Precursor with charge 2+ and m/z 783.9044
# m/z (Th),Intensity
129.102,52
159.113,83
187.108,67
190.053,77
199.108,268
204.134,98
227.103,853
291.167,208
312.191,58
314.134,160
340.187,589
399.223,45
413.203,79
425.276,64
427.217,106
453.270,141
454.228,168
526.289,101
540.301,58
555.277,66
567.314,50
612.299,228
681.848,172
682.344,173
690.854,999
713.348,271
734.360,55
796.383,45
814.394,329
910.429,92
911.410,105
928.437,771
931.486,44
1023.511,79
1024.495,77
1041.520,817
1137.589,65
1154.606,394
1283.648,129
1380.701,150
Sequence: VSPEILNTTGTYSGK
Probability: 99%
Formula: C68H111N17O25
Explained intensity: 94%
Cleavages seen: 12 of 14
Protein match: Tribbles homolog 1 (TRIB1, Q96RU8)
Species: Homo sapiens
Residues whose order the peaks leave open: V1-S2, G14-K15
Explained peaks: 129.102 [y1-H2O+]; 159.113 [a2+]; 187.108 [b2+]; 199.108 [int PE-CO]; 204.134 [y2+]; 227.103 [int PE]; 291.167 [y3+]; 314.134 [int SPE]; 340.187 [int PEI]; 413.203 [b4+]; 427.217 [int SPEI]; 453.270 [int PEIL]; 454.228 [y4+]; 526.289 [b5+]; 555.277 [y5+]; 567.314 [int PEILN]; 612.299 [y6+]; 681.848 [y13-H2O++]; 682.344 [y13-NH3++]; 690.854 [y13++]; 713.348 [y7+]; 796.383 [y8-H2O+]; 814.394 [y8+]; 910.429 [y9-H2O+]; 911.410 [y9-NH3+]; 928.437 [y9+]; 1023.511 [y10-H2O+]; 1024.495 [y10-NH3+]; 1041.520 [y10+]; 1154.606 [y11+]; 1283.648 [y12+]; 1380.701 [y13+]

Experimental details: Taxonomy: Homo sapiens. The spectra were recorded with HCD fragmentation.